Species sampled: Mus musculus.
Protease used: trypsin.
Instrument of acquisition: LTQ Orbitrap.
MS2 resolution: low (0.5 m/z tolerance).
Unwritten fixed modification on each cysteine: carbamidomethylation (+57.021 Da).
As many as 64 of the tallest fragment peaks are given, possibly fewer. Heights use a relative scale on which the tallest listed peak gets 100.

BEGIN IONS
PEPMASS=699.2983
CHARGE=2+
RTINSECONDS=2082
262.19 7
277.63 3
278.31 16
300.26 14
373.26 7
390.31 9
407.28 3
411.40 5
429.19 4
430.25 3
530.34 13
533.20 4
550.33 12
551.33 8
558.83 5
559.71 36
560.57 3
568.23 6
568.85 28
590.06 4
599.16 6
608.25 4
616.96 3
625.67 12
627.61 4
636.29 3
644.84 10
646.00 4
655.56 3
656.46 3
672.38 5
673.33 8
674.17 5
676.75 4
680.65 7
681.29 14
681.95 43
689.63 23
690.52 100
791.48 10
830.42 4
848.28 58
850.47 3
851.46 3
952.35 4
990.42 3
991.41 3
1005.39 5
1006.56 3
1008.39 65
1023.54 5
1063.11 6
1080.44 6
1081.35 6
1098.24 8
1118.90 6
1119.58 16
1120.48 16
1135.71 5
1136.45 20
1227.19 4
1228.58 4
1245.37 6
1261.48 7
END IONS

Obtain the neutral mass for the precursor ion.
(m/z − 1.00728) × 2 = 1396.582 Da.

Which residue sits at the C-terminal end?
K = lysine.

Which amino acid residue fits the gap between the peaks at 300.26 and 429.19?
For a gap of 128.93, the match is glutamate (E), with residue mass 129.04.

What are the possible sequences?
1. FNQCGTCTEFK(+6)	99%

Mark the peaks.
262.19 (b_2); 300.26 (y_2); 373.26 (b_3-NH3); 390.31 (b_3); 411.40 (y_3-H2O); 429.19 (y_3); 530.34 (y_4); 533.20 (b_4-NH3); 550.33 (b_4); 559.71 (y_9-H2O(2+)); 568.85 (y_9(2+)); 625.67 (y_10(2+)); 672.38 (y_5-H2O); 673.33 (y_5-NH3); 674.17 (y_5-NH3 iso1); 791.48 (y_6); 830.42 (y_7-H2O); 848.28 (y_7); 850.47 (b_7-H2O); 851.46 (b_7-NH3); 952.35 (b_8-NH3); 990.42 (y_8-H2O); 1008.39 (y_8); 1080.44 (b_9-H2O); 1081.35 (b_9-NH3); 1098.24 (b_9); 1119.58 (y_9-NH3); 1136.45 (y_9); 1228.58 (b_10-NH3); 1245.37 (b_10)

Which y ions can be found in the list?
y2, y3, y4, y6, y7, y8, y9 and y10.

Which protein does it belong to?
Cathepsin Z (Ctsz, Q9WUU7), residues 169 to 179.

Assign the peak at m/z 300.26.
Peak m/z 300.26 -> y_2: the last 2 residues (FK), charge 1+.

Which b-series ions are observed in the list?
b2, b3, b4, b9 and b10.